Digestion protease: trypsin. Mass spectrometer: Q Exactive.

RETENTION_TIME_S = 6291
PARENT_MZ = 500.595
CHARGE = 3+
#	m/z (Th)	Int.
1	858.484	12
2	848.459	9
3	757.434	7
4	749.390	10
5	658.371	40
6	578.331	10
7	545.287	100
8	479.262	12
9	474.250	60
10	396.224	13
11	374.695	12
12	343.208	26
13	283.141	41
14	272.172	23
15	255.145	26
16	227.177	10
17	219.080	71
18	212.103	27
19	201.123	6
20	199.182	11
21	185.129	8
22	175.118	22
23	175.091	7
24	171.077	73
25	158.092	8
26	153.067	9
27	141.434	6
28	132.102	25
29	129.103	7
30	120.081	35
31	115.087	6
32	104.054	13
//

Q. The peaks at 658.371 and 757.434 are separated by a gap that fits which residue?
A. The spacing of 99.063 matches valine (V), whose residue mass is 99.068.

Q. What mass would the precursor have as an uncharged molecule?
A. First m/z − 1.00728, then × 3: 1498.763 Da.

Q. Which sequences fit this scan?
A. DMPNALTVIAMAPR, probability 99%

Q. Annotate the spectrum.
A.
104.054 → imm M
158.092 → y1-17
175.118 → y1
185.129 → int AL
201.123 → int TV
212.103 → int PN
219.080 → a2
255.145 → y2-17
272.172 → y2
283.141 → int PNA
343.208 → y3
396.224 → int PNAL
474.250 → y4
545.287 → y5
658.371 → y6
757.434 → y7
858.484 → y8

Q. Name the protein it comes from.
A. Fructose-1,6-bisphosphatase (Pden_1876, A1B377), residues 103 to 116.